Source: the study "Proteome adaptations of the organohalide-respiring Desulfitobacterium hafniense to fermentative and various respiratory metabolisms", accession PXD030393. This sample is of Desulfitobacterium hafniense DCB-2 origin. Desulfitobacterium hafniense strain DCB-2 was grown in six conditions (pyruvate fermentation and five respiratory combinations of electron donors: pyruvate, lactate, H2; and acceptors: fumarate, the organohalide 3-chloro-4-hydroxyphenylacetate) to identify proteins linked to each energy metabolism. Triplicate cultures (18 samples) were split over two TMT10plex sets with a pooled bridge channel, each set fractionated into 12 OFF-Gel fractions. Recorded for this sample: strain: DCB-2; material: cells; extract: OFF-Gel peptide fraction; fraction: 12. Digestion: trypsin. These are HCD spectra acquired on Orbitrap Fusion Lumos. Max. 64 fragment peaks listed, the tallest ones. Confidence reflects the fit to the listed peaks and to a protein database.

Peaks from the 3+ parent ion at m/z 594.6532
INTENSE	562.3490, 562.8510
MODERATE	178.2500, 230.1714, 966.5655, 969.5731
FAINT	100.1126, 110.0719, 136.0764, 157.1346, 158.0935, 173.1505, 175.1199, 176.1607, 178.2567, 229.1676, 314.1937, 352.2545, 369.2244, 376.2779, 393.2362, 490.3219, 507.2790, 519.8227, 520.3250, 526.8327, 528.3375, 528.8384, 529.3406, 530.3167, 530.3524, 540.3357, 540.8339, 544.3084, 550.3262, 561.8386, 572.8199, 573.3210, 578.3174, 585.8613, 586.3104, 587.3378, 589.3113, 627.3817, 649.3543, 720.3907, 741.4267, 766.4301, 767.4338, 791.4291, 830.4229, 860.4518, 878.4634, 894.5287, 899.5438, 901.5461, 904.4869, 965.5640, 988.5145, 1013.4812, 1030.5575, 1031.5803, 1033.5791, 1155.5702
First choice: (+229.16)-YNAAAASYNHNK(+229.16) (0.99)
Modifications: a TMT 6/10/11-plex tag on the N-terminus and a TMT 6/10/11-plex tag on K12 | Elemental formula: C73[13C]8H122N20[15N]2O23 | Calculated monoisotopic mass: 1780.9262 Da | Organism: Desulfitobacterium hafniense | Cleavage: one end was not made by the enzyme
Fragment assignments:
110.0719: H immonium
136.0764: Y immonium
230.1714: intact tag
314.1937: y_3(2+)
376.2779: y_1
393.2362: b_1
490.3219: y_2
507.2790: b_2
550.3262: a_3
578.3174: b_3
627.3817: y_3
649.3543: b_4
720.3907: b_5
741.4267: y_4
791.4291: b_6
860.4518: b_7-H2O
878.4634: b_7
904.4869: y_5
1155.5702: b_9